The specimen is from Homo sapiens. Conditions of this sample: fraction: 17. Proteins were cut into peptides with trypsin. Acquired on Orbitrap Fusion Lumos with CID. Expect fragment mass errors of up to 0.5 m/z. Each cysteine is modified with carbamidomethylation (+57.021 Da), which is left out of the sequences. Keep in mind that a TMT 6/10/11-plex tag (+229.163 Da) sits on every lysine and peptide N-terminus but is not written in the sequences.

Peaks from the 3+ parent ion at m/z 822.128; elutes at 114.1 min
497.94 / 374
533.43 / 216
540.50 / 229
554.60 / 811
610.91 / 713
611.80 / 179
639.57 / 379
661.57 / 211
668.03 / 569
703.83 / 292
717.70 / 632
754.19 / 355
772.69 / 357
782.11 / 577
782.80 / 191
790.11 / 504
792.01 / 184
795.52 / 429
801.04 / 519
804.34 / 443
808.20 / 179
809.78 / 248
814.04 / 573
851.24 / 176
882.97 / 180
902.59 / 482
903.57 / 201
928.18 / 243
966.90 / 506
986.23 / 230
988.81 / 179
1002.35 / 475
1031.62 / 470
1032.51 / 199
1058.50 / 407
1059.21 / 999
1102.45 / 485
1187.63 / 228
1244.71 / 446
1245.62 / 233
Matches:
1. SLGHQELILGGVEQLQALSSR, probability 0.99
Formula: C104[13C]4H183N30[15N]O34
Theoretical neutral mass: 2463.3648 Da
Matched intensity: 56%
Bonds covered: 12 of 20
Neutral mass: 2463.362 Da
Peak assignments: 497.94 -> b7^2+, 533.43 -> y5, 554.60 -> b8^2+, 610.91 -> b9^2+, 639.57 -> b10^2+, 661.57 -> y6, 668.03 -> b11^2+, 717.70 -> b12^2+, 782.11 -> b13^2+, 902.59 -> y8, 903.57 -> y8 iso1, 966.90 -> b16^2+, 1002.35 -> b17^2+, 1031.62 -> y9, 1032.51 -> y9 iso1, 1058.50 -> b18^2+, 1102.45 -> b19^2+, 1187.63 -> y11, 1244.71 -> y12, 1245.62 -> y12 iso1